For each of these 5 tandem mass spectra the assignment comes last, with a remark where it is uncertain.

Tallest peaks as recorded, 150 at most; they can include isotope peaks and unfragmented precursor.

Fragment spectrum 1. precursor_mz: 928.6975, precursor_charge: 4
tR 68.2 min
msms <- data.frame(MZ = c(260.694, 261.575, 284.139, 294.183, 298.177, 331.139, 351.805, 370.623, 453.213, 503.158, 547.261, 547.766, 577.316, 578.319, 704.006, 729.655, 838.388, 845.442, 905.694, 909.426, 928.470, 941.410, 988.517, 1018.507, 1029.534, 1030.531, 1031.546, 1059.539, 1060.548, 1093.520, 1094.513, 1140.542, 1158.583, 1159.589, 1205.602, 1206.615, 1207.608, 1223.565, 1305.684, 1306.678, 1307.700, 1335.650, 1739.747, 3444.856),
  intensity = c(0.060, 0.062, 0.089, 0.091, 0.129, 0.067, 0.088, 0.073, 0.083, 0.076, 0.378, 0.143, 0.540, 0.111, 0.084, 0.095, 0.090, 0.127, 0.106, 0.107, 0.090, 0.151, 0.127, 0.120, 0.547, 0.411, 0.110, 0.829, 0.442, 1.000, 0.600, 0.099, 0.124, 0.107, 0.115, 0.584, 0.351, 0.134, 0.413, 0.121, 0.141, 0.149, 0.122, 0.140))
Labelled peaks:
- y2, 294.18
- y4, 577.32
- y6, 838.39
- y7, 909.43
- y9, 1093.52
- y9++, 547.26
- y11, 1335.65
- b9, 988.52
- b10, 1059.54
- b11, 1206.62
- b12, 1305.68
- int(PW), 284.14
- int(PIS), 298.18
- int(SGW), 331.14
- y9++ 13C, 547.77
- y4 13C, 578.32
- b10 13C, 1060.55
- b11 13C, 1207.61
- b12 13C, 1306.68
Best candidate: KIGYNPDTVAFVPISGWNGDNMLEPSANM(+15.99)PWFK - 0.90

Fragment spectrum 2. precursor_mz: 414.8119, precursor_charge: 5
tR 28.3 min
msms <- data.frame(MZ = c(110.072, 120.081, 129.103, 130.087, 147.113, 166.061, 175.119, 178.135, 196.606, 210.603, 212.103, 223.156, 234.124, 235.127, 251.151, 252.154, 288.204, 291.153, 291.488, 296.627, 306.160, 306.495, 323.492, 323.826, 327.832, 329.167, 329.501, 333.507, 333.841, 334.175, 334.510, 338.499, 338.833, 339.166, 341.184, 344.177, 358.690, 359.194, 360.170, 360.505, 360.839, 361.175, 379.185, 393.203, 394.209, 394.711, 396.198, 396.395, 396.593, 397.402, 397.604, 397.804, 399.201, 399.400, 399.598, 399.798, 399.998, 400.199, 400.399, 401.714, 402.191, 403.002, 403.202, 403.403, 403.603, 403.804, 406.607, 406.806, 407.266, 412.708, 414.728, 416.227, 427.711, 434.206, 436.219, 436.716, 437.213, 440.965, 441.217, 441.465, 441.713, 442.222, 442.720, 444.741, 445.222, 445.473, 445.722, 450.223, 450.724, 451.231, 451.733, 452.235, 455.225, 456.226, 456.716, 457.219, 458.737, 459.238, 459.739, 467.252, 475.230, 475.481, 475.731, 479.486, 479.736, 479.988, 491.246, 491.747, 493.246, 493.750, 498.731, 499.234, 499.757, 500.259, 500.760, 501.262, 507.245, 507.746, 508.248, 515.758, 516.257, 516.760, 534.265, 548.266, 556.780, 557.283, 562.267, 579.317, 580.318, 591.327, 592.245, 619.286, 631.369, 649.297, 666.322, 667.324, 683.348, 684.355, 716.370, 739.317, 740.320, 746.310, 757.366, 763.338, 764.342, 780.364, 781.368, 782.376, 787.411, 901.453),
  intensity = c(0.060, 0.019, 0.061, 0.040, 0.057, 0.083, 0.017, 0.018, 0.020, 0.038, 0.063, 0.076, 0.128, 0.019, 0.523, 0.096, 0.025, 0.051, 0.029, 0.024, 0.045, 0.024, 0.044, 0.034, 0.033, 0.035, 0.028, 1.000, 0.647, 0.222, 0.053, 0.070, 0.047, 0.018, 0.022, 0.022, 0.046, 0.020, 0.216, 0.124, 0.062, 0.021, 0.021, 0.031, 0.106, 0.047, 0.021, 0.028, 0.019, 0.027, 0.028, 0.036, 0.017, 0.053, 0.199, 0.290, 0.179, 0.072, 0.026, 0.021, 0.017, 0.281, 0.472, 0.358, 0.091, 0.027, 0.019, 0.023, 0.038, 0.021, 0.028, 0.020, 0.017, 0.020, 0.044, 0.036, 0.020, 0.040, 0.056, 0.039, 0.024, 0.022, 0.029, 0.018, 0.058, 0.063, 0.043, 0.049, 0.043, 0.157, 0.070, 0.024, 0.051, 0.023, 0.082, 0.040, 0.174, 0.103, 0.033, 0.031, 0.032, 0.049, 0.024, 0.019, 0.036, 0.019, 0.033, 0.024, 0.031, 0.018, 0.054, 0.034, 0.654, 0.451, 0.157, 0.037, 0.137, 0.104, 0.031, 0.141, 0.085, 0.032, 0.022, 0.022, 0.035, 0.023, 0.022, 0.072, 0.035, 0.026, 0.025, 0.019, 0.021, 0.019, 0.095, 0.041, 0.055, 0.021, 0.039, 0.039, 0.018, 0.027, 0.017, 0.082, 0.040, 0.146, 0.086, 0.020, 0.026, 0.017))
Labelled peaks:
- y1, 147.11
- y3, 407.27
- y5, 579.32
- y6, 716.37
- y6++, 358.69
- y7, 787.41
- y7++, 394.21
- y8, 901.45
- y8++, 451.23
- y9++, 499.76
- y9+++, 333.51
- y10++, 556.78
- b8++, 479.74
- y1-H2O, 129.10
- y1-NH3, 130.09
- y8-NH3++, 442.72
- y9-NH3++, 491.25
- y10-NH3++, 548.27
- int(PDK), 341.18
- int(PDKN), 455.23
- int(PNAHGD), 592.25
- int(PDKNPN), 666.32
- immonium H, 110.07
- immonium F, 120.08
- y9+++ 13C, 333.84
- y9+++ 13C2, 334.18
- y9+++ 13C3, 334.51
- y6++ 13C, 359.19
- y7++ 13C, 394.71
- y8++ 13C, 451.73
- y8++ 13C2, 452.24
- int(PDKN) 13C, 456.23
- y9-NH3++ 13C, 491.75
- y9++ 13C, 500.26
- y9++ 13C2, 500.76
- y9++ 13C3, 501.26
- y10++ 13C, 557.28
- y5 13C, 580.32
- int(PDKNPN) 13C, 667.32
Best candidate: (+42.01)-LHPDKNPNNPNAHGDFLK - 0.75; or LHPDK(+42.01)NPNNPNAHGDFLK - 0.10

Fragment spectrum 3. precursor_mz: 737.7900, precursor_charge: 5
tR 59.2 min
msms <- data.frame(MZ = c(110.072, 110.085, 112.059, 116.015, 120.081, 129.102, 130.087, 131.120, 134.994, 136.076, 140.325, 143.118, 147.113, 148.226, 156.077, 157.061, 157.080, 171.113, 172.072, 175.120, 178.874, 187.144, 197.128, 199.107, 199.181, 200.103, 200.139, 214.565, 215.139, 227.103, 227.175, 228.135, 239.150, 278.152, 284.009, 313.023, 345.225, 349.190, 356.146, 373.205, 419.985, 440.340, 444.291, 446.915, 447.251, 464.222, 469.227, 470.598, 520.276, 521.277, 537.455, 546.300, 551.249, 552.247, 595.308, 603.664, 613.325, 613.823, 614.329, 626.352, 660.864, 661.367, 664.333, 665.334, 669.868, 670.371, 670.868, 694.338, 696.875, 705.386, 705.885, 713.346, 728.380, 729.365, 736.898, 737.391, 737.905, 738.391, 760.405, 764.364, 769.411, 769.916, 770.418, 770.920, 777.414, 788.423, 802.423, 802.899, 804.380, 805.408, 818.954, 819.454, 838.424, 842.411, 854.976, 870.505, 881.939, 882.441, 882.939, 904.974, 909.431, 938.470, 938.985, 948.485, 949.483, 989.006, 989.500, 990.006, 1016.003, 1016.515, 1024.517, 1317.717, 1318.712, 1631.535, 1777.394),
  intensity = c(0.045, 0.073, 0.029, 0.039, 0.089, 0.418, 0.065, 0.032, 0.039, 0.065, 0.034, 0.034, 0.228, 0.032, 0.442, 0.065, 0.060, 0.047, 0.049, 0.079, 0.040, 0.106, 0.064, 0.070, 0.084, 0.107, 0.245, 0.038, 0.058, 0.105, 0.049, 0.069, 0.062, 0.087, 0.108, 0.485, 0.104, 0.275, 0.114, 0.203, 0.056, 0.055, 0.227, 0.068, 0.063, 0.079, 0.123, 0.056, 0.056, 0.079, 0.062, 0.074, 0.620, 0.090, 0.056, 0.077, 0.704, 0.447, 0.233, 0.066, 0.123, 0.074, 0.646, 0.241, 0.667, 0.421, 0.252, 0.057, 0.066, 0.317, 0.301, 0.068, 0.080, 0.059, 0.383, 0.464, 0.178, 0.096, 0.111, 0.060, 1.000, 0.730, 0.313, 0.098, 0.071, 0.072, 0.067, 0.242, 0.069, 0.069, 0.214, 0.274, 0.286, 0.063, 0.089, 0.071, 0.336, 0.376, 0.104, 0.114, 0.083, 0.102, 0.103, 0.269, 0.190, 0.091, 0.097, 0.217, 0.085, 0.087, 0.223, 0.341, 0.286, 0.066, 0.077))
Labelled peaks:
- y1, 147.11
- y2, 278.15
- y3, 349.19
- y4, 464.22
- y5, 551.25
- y6, 664.33
- y7, 777.41
- y9, 948.49
- y15++, 802.90
- y16++, 838.42
- y17++, 881.94
- y18++, 938.47
- y19++, 989.01
- y20++, 1024.52
- b8, 870.51
- b11++, 613.33
- b12++, 669.87
- b12+++, 446.92
- b13++, 705.39
- b13+++, 470.60
- b14++, 769.41
- b15++, 818.95
- b15+++, 546.30
- b17++, 904.97
- b17+++, 603.66
- y1-H2O, 129.10
- y1-NH3, 130.09
- y7-NH3, 760.41
- y20-NH3++, 1016.00
- b2-H2O, 239.15
- b2-H2O++, 120.08
- b4-NH3++, 228.14
- b12-H2O++, 660.86
- b13-NH3++, 696.88
- int(VA-CO), 143.12
- int(VA), 171.11
- int(NG), 172.07
- int(TI-CO), 187.14
- int(PV), 197.13
- int(TP), 199.11
- int(II-CO), 199.18
- int(AQ), 200.10
- int(TI), 215.14
- int(PE), 227.10
- int(II), 227.18
- int(PEE), 356.15
- int(ATIS), 373.21
- int(PEEI), 469.23
- b12+++ 13C, 447.25
- b11++ 13C, 613.82
- b11++ 13C2, 614.33
- b12-H2O++ 13C, 661.37
- y6 13C, 665.33
- b12++ 13C, 670.37
- b12++ 13C2, 670.87
- b13++ 13C, 705.89
- b14++ 13C, 769.92
- b14++ 13C2, 770.42
- b14++ 13C3, 770.92
- b15++ 13C, 819.45
- y17++ 13C, 882.44
- y17++ 13C2, 882.94
- y9 13C, 949.48
- y19++ 13C, 989.50
- y19++ 13C2, 990.01
Best candidate: KQSKPVTTPEEIAQVATISANGDKEIGNIISDAMK via the M+1 peak - 0.90

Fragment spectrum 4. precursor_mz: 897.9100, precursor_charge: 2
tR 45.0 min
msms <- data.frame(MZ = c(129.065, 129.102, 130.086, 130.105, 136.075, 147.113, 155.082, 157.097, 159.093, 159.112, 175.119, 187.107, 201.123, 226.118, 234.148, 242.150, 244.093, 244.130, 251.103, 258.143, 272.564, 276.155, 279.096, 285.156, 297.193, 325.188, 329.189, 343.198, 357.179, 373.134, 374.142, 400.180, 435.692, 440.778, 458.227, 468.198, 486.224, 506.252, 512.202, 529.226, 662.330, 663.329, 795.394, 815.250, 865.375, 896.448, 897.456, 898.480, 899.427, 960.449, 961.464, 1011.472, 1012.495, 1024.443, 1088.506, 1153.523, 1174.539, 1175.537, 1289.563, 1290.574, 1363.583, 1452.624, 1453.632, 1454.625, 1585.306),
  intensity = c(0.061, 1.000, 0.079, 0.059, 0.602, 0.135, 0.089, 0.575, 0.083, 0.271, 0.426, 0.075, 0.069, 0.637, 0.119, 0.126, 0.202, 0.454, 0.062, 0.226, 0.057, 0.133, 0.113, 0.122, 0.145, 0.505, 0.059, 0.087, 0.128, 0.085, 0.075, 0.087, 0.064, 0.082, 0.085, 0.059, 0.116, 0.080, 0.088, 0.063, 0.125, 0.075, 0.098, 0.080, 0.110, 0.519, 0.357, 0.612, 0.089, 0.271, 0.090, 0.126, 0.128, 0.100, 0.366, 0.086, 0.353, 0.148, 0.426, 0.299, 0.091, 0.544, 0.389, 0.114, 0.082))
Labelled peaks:
- y1, 147.11
- y2, 276.16
- y6, 795.39
- y8, 1011.47
- y9, 1174.54
- y10, 1289.56
- y11, 1452.62
- b1, 157.10
- b2, 244.13
- b3, 343.20
- y1-NH3, 130.09
- y2-H2O, 258.14
- b2-H2O, 226.12
- b3-H2O, 325.19
- a1, 129.10
- int(SV-CO), 159.11
- int(SV), 187.11
- int(YD-CO), 251.10
- int(YD), 279.10
- immonium Y, 136.08
- a1 13C, 130.11
- y9 13C, 1175.54
- y10 13C, 1290.57
- y11 13C, 1453.63
- y11 13C2, 1454.63
Best candidate: (+43.01)-ISVYDYDTFTRDEK - 0.99

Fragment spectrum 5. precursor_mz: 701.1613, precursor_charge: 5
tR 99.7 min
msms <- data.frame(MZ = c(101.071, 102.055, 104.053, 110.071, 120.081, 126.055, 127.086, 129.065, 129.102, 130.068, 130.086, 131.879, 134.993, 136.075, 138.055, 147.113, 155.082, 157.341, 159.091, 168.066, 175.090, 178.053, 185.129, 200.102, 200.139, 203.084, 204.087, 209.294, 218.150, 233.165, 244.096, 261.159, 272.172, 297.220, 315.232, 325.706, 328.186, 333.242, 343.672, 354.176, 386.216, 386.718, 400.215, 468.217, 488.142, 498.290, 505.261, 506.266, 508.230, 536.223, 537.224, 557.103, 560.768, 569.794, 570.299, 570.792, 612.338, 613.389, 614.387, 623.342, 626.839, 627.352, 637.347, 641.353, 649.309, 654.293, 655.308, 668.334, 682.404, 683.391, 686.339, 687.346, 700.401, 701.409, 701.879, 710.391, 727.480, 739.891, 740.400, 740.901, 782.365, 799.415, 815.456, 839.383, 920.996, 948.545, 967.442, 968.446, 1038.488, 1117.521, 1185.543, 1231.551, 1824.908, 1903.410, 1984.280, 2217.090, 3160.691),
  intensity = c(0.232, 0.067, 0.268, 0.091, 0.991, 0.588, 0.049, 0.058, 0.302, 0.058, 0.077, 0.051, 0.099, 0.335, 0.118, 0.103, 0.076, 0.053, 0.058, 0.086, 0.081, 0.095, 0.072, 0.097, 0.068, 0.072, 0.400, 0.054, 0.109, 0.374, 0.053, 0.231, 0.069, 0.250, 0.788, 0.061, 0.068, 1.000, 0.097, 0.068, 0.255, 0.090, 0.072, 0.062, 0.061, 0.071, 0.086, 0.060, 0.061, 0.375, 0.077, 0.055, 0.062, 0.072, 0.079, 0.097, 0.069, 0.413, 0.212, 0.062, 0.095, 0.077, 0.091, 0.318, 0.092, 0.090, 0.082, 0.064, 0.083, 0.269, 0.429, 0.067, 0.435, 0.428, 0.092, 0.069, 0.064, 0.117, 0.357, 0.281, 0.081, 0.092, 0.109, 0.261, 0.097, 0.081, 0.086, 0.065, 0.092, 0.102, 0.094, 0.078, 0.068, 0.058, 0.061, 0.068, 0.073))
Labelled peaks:
- y1, 147.11
- y2, 218.15
- y5, 505.26
- y6, 668.33
- y7, 782.37
- y8, 839.38
- y9, 967.44
- y10, 1038.49
- y11, 1185.54
- b2, 203.08
- b6, 686.34
- b6++, 343.67
- b7, 799.42
- b7++, 400.22
- y1-H2O, 129.10
- y1-NH3, 130.09
- y2-H2O, 200.14
- a2, 175.09
- int(AGA), 200.10
- immonium Q, 101.07
- immonium E, 102.06
- immonium M, 104.05
- immonium F, 120.08
- immonium Y, 136.08
- y5 13C, 506.27
- b6 13C, 687.35
- y9 13C, 968.45
Best candidate: MAVRNNLAGAEELFARKFNALFAQGNYSEAAK - 0.90

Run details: Organism of origin: Homo sapiens. Proteins were proteolysed with trypsin. The fragments were produced by HCD.